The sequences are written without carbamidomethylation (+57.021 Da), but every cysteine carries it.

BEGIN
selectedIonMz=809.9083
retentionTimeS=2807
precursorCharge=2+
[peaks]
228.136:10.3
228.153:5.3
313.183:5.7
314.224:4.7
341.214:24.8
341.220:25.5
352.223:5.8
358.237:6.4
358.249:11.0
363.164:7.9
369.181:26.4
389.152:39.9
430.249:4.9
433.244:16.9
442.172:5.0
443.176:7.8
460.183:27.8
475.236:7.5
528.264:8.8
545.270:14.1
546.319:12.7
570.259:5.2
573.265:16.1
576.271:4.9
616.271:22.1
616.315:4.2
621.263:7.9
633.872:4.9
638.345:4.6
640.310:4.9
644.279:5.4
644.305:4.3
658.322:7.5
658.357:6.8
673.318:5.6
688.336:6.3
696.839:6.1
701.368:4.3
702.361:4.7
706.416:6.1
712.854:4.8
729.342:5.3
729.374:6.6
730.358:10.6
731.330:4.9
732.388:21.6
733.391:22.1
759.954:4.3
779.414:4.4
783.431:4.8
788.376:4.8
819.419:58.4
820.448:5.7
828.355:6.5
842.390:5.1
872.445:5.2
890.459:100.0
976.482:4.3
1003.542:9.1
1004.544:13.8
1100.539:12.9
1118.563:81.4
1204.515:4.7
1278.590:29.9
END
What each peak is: 433.244 -> y4, 546.319 -> y5 +I, 732.388 -> y7 +GE, 819.419 -> y8 +S, 890.459 -> y9 +A, 1003.542 -> y10 +I, 1118.563 -> y11 +D, 1278.590 -> y12 +C, 228.136 -> b2 +(+43.01)-LA, 341.220 -> b3 +L, 616.271 -> b5 +CD, 729.374 -> b6 +I, 872.445 -> y9-H2O, 1100.539 -> y11-H2O, 701.368 -> a6, 460.183 -> internal ALCD
Top candidate: (+43.01)-LALCDIASGEISQAK (prob. 85%)
Chemical formula: C67H115N19O25S | Cleavages seen: 9 of 14 | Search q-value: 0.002 | Protein: Glucokinase (glk, P0A6V9) | Protein positions: 17-31 | Protein's organism: Escherichia coli | Measured neutral mass: 1617.802 Da

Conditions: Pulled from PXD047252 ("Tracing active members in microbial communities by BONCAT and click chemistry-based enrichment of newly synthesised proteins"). Organisms in this study: Saccharomyces cerevisiae and Escherichia coli str. K-12 substr. W3110. Experimental condition: extract: newly synthesised protein eluate (amino acid-blocked streptavidin beads). Digestion: trypsin. The instrument was Bruker Daltonics timsTOF series.